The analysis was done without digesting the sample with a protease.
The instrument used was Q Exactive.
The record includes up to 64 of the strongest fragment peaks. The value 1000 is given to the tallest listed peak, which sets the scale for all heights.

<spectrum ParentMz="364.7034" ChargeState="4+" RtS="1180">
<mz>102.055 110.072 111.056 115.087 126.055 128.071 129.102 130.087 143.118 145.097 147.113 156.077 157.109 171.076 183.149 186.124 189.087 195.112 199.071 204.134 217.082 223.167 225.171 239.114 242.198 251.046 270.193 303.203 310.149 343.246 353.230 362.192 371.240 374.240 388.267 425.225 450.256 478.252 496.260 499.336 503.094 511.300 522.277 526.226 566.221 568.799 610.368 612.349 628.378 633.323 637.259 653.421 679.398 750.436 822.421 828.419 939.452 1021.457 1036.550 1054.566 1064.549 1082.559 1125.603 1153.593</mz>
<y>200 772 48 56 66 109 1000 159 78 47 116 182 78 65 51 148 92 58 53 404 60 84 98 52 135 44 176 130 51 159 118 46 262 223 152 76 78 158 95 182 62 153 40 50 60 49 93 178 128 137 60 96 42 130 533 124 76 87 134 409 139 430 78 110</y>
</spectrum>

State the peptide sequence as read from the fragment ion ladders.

With a charge of 4+, the precursor at m/z 364.7034 amounts to 1454.784 Da as a neutral molecule.

y ladder (C-terminus first), start = water + proton (19.018):
y1 147.113: +128.095 = K
y2 204.134: +57.021 = G
y3 303.203: +99.069 = V
y4 374.240: +71.037 = A
y5 511.300: +137.060 = H
y6 612.349: +101.049 = T
y8 828.419: +216.070 = a gap, perhaps D + T, or E + S
Gap between the last y ion and the whole peptide (MH+): 627.37 = unidentified residues

b series, N-terminal residue first, counted from a proton (1.007):
b2 270.193: +269.186 = a gap, perhaps L/I + R
b3 371.240: +101.047 = T
b4 499.336: +128.096 = K
b5 628.378: +129.042 = E
b(n) 1082.559: +454.181 = unidentified residues
b(n) 1153.593: +71.034 = A
The whole peptide (MH+ - H2O) lies 284.19 above the last b ion, matching a gap, perhaps K + R

What the steps support is <gap 269.186>TKE<gap 216.070>THAVGK; they leave the rest open.

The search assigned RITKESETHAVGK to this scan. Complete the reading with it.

- RI: calculated 269.185, observed 269.186
- SE: calculated 216.075, observed 216.070
Whole peptide: calculated 1454.784 Da, measured 1454.784.

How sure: 99%
Interpreted peaks:
102.06 Imm-E
110.07 Imm-H
129.10 y1-H2O
130.09 y1-NH3
147.11 y1
186.12 b3^2
189.09 internal-ES-CO
199.07 internal-ES-H2O
204.13 y2
217.08 internal-ES
239.11 internal-TH
242.20 a2
270.19 b2
303.20 y3
310.15 internal-THA
343.25 a3
353.23 b3-H2O
362.19 y7-H2O^2
371.24 b3
374.24 y4
499.34 b4
511.30 y5
610.37 b5-H2O
612.35 y6
628.38 b5
828.42 y8
939.45 y9-H2O
1054.57 a9
1064.55 b9-H2O
1082.56 b9
1125.60 a10
1153.59 b10